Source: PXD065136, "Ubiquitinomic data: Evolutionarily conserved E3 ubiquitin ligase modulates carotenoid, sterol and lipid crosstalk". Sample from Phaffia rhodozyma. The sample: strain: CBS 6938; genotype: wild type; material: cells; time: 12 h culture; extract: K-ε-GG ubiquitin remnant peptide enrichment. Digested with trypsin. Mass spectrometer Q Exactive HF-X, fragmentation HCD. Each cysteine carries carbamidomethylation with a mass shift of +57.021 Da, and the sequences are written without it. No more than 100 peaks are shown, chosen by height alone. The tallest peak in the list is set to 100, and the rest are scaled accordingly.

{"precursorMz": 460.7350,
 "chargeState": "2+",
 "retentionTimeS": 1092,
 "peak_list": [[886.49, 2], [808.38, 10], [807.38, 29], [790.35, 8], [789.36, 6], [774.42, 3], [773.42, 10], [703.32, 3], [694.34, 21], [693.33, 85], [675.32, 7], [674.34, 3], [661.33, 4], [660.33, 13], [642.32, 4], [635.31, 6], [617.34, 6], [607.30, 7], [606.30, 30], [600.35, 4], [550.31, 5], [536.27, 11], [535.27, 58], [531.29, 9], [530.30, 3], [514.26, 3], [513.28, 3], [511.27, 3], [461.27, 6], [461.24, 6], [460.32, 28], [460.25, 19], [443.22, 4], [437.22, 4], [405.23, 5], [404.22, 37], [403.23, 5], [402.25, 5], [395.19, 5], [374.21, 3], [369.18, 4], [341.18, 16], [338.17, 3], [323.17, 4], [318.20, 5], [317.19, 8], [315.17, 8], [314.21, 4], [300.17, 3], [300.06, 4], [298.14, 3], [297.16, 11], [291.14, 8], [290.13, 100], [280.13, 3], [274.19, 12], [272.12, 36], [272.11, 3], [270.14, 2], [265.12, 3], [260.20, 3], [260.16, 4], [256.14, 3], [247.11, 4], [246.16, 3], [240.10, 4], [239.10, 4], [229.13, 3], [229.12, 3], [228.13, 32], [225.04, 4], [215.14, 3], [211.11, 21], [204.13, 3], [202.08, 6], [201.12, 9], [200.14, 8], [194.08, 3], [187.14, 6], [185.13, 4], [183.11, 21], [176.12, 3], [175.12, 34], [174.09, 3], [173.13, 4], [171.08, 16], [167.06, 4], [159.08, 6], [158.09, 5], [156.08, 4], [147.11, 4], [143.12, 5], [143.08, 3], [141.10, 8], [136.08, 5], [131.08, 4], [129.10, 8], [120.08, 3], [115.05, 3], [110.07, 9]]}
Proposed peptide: LNSAMSAAR
Confidence: 0.99
Close rivals: n/a
Modifications: none; Chemical formula: C36H65N13O13S; Monoisotopic mass: 919.4546 Da; Intensity explained: 48%; Cleavages seen: 8 of 8; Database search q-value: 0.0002; Taxon: Phaffia rhodozyma
Identified fragments: 131.08 -> internal SA-CO, 143.08 -> internal AA, 158.09 -> y1-NH3, 159.08 -> internal SA, 174.09 -> internal NS-CO, 175.12 -> y1, 176.12 -> y1 isotope, 200.14 -> a2, 202.08 -> internal NS, 211.11 -> b2-NH3, 228.13 -> b2, 229.13 -> y2-NH3, 246.16 -> y2, 297.16 -> b3-H2O, 298.14 -> b3-NH3, 300.17 -> y3-NH3, 315.17 -> b3, 317.19 -> y3, 338.17 -> y7-H2O 2+, 369.18 -> b4-NH3, 395.19 -> y8-H2O 2+, 404.22 -> y4, 405.23 -> y4 isotope, 535.27 -> y5, 536.27 -> y5 isotope, 606.30 -> y6, 607.30 -> y6 isotope, 693.33 -> y7, 694.34 -> y7 isotope, 789.36 -> y8-H2O, 790.35 -> y8-NH3, 807.38 -> y8, 808.38 -> y8 isotope